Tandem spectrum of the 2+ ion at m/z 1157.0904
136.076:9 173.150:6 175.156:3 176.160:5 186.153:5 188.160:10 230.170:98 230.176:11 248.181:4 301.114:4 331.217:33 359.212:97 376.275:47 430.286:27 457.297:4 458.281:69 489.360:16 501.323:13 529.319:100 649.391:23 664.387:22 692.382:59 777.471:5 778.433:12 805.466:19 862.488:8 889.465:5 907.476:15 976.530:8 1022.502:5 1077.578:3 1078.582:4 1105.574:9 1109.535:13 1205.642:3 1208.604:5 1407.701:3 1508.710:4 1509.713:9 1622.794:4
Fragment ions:
y1: 376.275
y2: 489.360
y3: 649.391
y4: 778.433
y5: 907.476
y6: 1022.502
y7: 1109.535
y8: 1208.604
y11: 1508.710
b1: 359.212
b2: 458.281
b3: 529.319
b4: 692.382
b5: 805.466
b6: 862.488
b7: 976.530
b8: 1105.574
y5-H2O: 889.465
a1: 331.217
a2: 430.286
a3: 501.323
a4: 664.387
a5: 777.471
a8: 1077.578
internal GNE: 301.114
Y immonium: 136.076
cleaved tag: 230.170
a8 isotope: 1078.582
Candidate sequences:
1. (+229.16)-EVAYLGNEVSDEEC(+57.02)LK(+229.16) (0.99)
Formula: C94[13C]8H163N21[15N]2O35S
Calculated mass: 2312.1612 Da
Share of listed intensity explained: 92%
Bonds covered: 15 of 15
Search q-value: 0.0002
Protein match: N-acylneuraminate cytidylyltransferase (Cmas, Q99KK2)
Observed mass: 2312.166 Da
Residues the ladder does not order: none

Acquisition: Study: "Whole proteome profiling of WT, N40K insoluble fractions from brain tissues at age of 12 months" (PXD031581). In terms of species, the sample is from Mus musculus. Hippocampus extracted with RIPA; insoluble pellet in 8 M urea/2% SDS, in-gel digestion, TMT labeling, basic pH RP-HPLC into 80 fractions, 2.5 h C18 nanoLC gradient, Q Exactive HF data-dependent MS/MS. Sample conditions: run type: fraction series; material: hippocampus; time: 12 months of age; extract: RIPA-insoluble fraction (8 M urea, 2% SDS); tmt mix: wild type and N40K transgenic; fraction: 25. The peptides come from proteins digested with trypsin. Recorded with HCD fragmentation (instrument: Q Exactive HF).